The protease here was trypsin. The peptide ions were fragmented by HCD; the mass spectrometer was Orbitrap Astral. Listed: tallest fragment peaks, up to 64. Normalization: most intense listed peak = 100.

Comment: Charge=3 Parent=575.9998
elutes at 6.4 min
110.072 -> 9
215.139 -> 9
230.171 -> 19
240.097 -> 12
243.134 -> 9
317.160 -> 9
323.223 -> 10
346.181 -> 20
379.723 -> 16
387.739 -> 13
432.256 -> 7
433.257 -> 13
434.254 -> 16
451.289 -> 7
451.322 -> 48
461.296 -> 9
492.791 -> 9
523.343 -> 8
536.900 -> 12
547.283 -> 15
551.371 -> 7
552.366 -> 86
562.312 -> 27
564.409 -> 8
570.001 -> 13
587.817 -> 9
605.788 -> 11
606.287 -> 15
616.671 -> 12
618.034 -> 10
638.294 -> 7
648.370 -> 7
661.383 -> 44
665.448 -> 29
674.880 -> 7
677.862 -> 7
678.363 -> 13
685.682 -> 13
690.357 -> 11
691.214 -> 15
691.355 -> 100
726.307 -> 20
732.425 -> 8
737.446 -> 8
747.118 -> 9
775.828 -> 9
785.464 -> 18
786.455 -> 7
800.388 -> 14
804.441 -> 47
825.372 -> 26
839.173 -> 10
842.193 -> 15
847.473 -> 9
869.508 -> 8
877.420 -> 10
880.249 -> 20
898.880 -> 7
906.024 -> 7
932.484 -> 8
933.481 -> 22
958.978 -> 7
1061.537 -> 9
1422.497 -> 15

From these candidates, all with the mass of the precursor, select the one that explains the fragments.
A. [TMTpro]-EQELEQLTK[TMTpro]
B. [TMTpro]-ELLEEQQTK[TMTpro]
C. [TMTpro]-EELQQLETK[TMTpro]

(A)
Matched b and y fragment ions: 9 for A, 3 for B and 5 for C.

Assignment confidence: very strong
Identified fragments:
691.355	b3
552.366	y2
451.322	y1
804.441	b4
665.448	y3
562.312	b2
933.481	b5
434.254	b1
1061.537	b6